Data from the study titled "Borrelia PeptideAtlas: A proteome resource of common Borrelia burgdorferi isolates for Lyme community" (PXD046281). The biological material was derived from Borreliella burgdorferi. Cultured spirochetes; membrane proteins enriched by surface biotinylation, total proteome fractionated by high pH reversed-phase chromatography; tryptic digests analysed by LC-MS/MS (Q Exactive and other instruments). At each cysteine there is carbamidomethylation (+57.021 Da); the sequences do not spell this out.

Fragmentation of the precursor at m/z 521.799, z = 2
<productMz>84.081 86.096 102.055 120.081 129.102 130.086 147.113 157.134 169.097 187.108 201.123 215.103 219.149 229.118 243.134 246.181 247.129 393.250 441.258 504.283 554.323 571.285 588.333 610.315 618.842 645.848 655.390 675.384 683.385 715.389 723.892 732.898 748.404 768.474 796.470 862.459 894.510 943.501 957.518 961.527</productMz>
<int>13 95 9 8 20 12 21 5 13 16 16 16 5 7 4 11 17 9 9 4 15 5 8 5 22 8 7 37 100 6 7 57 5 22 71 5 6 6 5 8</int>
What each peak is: no ion series assigned
Interpretation: unassigned
Observed mass: 1041.583 Da